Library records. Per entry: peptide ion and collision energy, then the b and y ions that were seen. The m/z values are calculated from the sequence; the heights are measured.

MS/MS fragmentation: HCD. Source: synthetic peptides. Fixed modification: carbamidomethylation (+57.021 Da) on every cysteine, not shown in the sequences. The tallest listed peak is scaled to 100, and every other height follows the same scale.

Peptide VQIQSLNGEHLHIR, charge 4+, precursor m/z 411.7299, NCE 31
[175.119,71] (y(1))
[228.134,100] (b(2))
[288.203,33] (y(2))
[338.206,61] (y(5)++)
[341.218,29] (b(3))
[402.727,7] (y(6)++)
[425.262,88] (y(3))
[431.238,44] (y(7)++)
[469.277,9] (b(4))
[488.260,95] (y(8)++)
[538.346,62] (y(4))
[544.802,8] (y(9)++)
[556.309,21] (b(5))
[588.318,13] (y(10)++)
[675.405,47] (y(5))
[804.448,6] (y(6))
[861.469,10] (y(7))
[975.512,6] (y(8))

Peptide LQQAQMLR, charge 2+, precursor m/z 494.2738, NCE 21
[175.119,6] (y(1))
[242.150,61] (b(2))
[288.203,5] (y(2))
[370.208,11] (b(3))
[373.703,4] (y(6)++)
[419.243,7] (y(3))
[437.732,15] (y(7)++)
[441.246,4] (b(4))
[547.302,10] (y(4))
[569.304,2] (b(5))
[618.339,25] (y(5))
[700.345,2] (b(6))
[746.398,100] (y(6))
[813.429,2] (b(7))
[874.456,2] (y(7))

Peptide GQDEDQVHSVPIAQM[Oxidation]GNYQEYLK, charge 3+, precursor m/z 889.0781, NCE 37
[147.113,97] (y(1))
[186.087,100] (b(2))
[260.197,77] (y(2))
[301.114,40] (b(3))
[423.260,87] (y(3))
[455.188,5] (b(8)++)
[545.184,16] (b(5))
[548.239,4] (b(10)++)
[552.303,71] (y(4))
[581.266,7] (y(9)++)
[596.765,7] (b(11)++)
[673.242,11] (b(6))
[680.361,41] (y(5))
[772.311,26] (b(7))
[785.882,12] (y(13)++)
[826.373,5] (b(15)++)
[843.425,43] (y(6))
[909.370,53] (b(8))
[957.468,19] (y(7))
[996.402,64] (b(9))
[1014.489,99] (y(8))
[1095.470,71] (b(10))
[1161.525,28] (y(9))
[1192.523,11] (b(11))
[1289.583,8] (y(10))
[1305.607,18] (b(12))
[1360.620,15] (y(11))
[1376.644,9] (b(13))
[1570.757,9] (y(13))

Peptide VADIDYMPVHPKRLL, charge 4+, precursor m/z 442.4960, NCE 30
[132.102,7] (y(1))
[171.113,6] (b(2))
[245.186,7] (y(2))
[286.140,14] (b(3))
[313.721,6] (y(5)++)
[320.543,9] (y(8)+++)
[382.250,45] (y(6)++)
[399.224,3] (b(4))
[401.287,2] (y(3))
[431.785,5] (y(7)++)
[480.311,100] (y(8)++)
[514.251,11] (b(5))
[529.382,1] (y(4))
[545.831,11] (y(9)++)
[626.435,55] (y(5))
[677.314,5] (b(6))
[684.876,5] (y(11)++)
[763.494,10] (y(6))
[862.562,2] (y(7))
[959.615,2] (y(8))

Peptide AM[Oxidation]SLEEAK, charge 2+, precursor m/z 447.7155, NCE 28
[147.113,39] (y(1))
[218.150,18] (y(2))
[219.080,20] (b(2))
[306.112,5] (b(3))
[347.193,7] (y(3))
[412.197,13] (y(7)++)
[419.196,1] (b(4))
[476.235,13] (y(4))
[589.319,12] (y(5))
[676.351,100] (y(6))
[823.387,5] (y(7))

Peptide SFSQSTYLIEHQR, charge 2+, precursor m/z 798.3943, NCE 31
[175.119,12] (y(1))
[235.108,47] (b(2))
[303.178,17] (y(2))
[322.140,12] (b(3))
[440.236,42] (y(3))
[450.198,6] (b(4))
[479.759,2] (y(7)++)
[530.283,3] (y(8)++)
[537.230,5] (b(5))
[569.279,61] (y(4))
[573.799,10] (y(9)++)
[637.828,5] (y(10)++)
[681.344,25] (y(11)++)
[682.363,59] (y(5))
[754.878,4] (y(12)++)
[795.447,61] (y(6))
[914.425,3] (b(8))
[958.510,62] (y(7))
[1027.510,2] (b(9))
[1059.558,61] (y(8))
[1146.590,100] (y(9))
[1274.649,17] (y(10))
[1361.681,32] (y(11))

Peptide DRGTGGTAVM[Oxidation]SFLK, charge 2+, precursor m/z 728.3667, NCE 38
[147.113,74] (y(1))
[260.197,48] (y(2))
[272.135,10] (b(2))
[358.670,18] (b(8)++)
[407.265,13] (y(3))
[408.204,23] (b(9)++)
[481.722,9] (b(10)++)
[487.226,3] (b(5))
[494.297,16] (y(4))
[544.247,6] (b(6))
[641.333,3] (y(5))
[645.295,21] (b(7))
[670.853,5] (y(13)++)
[716.332,100] (b(8))
[815.401,80] (b(9))
[962.436,10] (b(10))
[1026.529,4] (y(10))
[1049.468,15] (b(11))
[1196.536,7] (b(12))
[1309.620,4] (b(13))

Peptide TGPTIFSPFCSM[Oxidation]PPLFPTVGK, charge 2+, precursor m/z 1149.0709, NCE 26
[147.113,3] (y(1))
[204.134,14] (y(2))
[303.203,8] (y(3))
[357.177,7] (b(4))
[404.250,4] (y(4))
[470.261,17] (b(5))
[501.303,100] (y(5))
[617.329,20] (b(6))
[648.372,28] (y(6))
[797.394,21] (y(14)++)
[801.414,3] (b(8))
[840.910,11] (y(15)++)
[858.508,5] (y(8))
[914.444,3] (y(16)++)
[955.561,94] (y(9))
[1070.036,21] (y(19)++)
[1102.597,7] (y(10))
[1108.513,5] (b(10))
[1189.629,10] (y(11))
[1342.581,25] (b(12))
[1349.659,11] (y(12))
[1593.780,74] (y(14))
[1649.770,4] (b(15))
[1680.812,45] (y(15))
[1796.839,19] (b(16))
[1827.881,40] (y(16))